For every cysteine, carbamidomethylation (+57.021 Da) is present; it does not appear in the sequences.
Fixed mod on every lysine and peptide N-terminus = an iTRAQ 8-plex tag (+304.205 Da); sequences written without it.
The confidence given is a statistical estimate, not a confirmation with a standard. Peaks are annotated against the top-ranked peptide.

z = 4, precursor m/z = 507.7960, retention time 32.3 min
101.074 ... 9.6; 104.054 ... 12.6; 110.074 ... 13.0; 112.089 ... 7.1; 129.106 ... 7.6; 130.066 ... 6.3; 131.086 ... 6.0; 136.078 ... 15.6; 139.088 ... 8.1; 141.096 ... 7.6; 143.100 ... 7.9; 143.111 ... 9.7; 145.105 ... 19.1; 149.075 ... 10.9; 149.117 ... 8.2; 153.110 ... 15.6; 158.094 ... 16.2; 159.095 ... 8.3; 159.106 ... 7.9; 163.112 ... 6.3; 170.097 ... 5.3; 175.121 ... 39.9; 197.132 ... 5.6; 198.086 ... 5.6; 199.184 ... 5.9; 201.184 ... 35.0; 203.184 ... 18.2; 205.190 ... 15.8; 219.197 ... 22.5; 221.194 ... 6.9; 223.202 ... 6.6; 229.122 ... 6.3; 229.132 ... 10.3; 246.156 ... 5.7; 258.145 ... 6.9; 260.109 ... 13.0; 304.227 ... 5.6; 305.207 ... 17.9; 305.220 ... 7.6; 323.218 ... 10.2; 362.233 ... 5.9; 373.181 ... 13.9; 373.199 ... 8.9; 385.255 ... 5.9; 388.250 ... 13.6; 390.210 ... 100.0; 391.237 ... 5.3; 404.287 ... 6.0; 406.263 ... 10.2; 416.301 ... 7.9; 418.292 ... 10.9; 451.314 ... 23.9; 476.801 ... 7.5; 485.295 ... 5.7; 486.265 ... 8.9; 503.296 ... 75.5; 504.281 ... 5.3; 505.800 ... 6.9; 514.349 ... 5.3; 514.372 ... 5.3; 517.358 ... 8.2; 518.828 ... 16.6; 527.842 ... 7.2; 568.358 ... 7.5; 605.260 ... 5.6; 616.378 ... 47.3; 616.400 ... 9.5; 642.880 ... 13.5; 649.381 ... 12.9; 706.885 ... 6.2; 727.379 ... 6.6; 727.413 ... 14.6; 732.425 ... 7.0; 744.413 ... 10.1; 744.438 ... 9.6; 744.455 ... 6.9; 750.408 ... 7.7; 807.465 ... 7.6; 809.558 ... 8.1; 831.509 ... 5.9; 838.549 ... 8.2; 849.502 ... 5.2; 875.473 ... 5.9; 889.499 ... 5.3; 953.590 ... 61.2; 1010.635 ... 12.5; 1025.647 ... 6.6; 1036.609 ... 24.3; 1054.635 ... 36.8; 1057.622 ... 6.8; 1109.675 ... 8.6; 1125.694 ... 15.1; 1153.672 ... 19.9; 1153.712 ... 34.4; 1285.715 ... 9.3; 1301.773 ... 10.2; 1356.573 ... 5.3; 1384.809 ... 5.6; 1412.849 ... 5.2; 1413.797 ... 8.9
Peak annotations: [(175.121, "y1+"), (246.156, "y2+"), (390.210, "y4+"), (503.296, "y5+"), (616.378, "y6+"), (744.438, "y7+"), (875.473, "y8+"), (406.263, "b1+"), (838.549, "b2+"), (953.590, "b3+"), (1054.635, "b4+"), (1153.712, "b5+"), (642.880, "b6++"), (158.094, "y1-NH3+"), (229.132, "y2-NH3+"), (373.181, "y4-NH3+"), (486.265, "y5-NH3+"), (727.413, "y7-NH3+"), (1036.609, "b4-H2O+"), (568.358, "b5-H2O++"), (258.145, "internal LGS"), (260.109, "internal MQ"), (649.381, "internal KDT"), (104.054, "imm M"), (112.089, "imm R-NH3")]
Possible sequences:
- TKDTVMQLLGSAR [firm]
Molecular formula: C73[13C]14H154N24[15N]2O26S | Monoisotopic mass: 2027.1659 Da | Precursor error: -5.4 ppm | From protein: Plasmalemma vesicle associated protein (PLVAP, A0ABI8A7S7) | Neutral mass: 2027.155 Da

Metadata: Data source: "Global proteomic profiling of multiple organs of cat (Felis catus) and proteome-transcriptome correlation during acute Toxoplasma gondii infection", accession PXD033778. The sample analysed here came from Felis catus. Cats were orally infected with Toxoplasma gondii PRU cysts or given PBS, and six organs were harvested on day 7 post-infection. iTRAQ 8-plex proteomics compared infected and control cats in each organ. Recorded for this sample: time: 7 days post-infection. Digest: trypsin. The mass spectrometer used for acquisition was TripleTOF 5600.